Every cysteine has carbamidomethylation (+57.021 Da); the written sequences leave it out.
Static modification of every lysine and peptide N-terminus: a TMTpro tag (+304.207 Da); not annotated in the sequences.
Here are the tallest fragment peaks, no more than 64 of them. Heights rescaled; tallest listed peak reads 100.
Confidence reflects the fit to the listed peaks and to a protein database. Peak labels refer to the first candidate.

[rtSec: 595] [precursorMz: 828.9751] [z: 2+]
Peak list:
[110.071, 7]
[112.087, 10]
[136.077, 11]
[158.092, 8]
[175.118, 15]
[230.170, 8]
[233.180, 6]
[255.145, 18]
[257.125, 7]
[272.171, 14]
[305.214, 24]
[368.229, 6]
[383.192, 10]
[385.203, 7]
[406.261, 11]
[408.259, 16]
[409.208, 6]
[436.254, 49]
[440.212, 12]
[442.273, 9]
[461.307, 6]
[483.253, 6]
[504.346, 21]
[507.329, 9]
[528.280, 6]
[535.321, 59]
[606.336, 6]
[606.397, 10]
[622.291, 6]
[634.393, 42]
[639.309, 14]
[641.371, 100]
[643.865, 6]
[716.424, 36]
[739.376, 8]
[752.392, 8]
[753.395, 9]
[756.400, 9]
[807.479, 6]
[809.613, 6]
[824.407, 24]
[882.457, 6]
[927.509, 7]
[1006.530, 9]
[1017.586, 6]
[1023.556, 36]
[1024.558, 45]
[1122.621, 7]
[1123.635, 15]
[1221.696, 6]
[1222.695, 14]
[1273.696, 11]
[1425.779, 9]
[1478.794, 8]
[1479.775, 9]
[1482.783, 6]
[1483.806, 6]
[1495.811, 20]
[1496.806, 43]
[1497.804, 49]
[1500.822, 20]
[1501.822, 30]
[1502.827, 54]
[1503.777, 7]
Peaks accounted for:
y1 175.118
y2 272.171
y6 641.371
y7 756.400
y10 1023.556
y11 1122.621
y12 1221.696
b1 436.254
b2 535.321
b3 634.393
y1-17 158.092
y2-17 255.145
y3-17 368.229
y7-17 739.376
y10-17 1006.530
a1 408.259
a2 507.329
a3 606.397
int GAQ 257.125
int PGLD 383.192
int PGLDG 440.212
imm(R-17) 112.087
cleaved tag 305.214
y10 M+1 1024.558
Suggested sequence: MVVPGLDGAQIPR
Probability: 0.99
Mods: only the fixed ones
Formula: C67[13C]7H126N18[15N]2O20S
Error: +0.2 ppm
Cleavages seen: 7 of 12
Taxon: Homo sapiens
Observed mass: 1655.936 Da
Residues the ladder does not order: P4-L6, G8-I11

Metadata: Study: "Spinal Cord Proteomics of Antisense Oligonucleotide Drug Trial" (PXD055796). The sample is from Homo sapiens. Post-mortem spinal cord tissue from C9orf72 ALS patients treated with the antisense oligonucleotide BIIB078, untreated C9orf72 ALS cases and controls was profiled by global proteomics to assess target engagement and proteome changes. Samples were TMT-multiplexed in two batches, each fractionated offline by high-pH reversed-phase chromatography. Conditions of this sample: run type: fraction series; material: spinal cord tissue; extract: high-pH reversed-phase peptide fraction; fraction: 06. The digestion used trypsin. Spectra were recorded on Orbitrap Astral using HCD fragmentation.